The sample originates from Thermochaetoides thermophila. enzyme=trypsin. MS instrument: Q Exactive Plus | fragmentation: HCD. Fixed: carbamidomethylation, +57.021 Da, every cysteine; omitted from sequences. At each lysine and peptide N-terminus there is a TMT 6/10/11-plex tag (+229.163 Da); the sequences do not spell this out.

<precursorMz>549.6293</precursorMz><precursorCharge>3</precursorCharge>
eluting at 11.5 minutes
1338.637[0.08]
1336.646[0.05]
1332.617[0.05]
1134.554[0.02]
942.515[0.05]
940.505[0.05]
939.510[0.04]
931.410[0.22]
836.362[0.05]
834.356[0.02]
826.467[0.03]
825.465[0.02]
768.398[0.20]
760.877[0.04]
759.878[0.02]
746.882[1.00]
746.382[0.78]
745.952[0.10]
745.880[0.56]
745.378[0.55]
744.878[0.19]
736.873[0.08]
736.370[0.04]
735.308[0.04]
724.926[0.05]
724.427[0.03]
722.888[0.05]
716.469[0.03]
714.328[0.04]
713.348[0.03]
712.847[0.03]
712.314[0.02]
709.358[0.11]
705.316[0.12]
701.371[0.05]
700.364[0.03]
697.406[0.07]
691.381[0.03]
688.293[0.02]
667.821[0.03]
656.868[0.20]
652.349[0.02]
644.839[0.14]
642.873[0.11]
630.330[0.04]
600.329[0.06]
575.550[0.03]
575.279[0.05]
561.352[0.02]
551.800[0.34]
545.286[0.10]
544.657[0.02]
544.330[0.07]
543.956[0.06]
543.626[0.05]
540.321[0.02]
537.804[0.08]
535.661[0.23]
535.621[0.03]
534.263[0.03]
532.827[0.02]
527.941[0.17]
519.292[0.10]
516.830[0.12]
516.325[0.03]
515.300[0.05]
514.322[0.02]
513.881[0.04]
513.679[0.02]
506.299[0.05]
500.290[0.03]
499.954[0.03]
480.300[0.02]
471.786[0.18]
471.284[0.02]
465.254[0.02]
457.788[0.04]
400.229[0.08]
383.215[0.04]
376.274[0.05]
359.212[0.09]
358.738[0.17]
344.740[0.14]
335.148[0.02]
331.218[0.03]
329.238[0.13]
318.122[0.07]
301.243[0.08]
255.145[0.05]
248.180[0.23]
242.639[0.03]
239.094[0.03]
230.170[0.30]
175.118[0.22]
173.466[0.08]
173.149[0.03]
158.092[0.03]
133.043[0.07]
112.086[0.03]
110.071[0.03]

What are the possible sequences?
  EKPECPLCR (99%)

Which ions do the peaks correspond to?
112.086 (R-17 immonium); 133.043 (C(cam) immonium); 158.092 (y1-17); 175.118 (y1); 230.170 (cleaved tag); 318.122 (y2-17); 331.218 (a1); 335.148 (y2); 358.738 (b2^2); 359.212 (b1); 471.786 (b4^2); 543.626 (parent-18^3); 543.956 (parent-17^3); 545.286 (y4); 551.800 (b5^2); 600.329 (b6^2); 644.839 (y8^2); 656.868 (b7^2); 688.293 (y5-17); 705.316 (y5); 716.469 (b2); 834.356 (y6); 931.410 (y7)
Likely also present: VPVGDQPR (2+), giving 400.229 (y3); 697.406 (b5); 768.398 (y7); 825.465 (b6)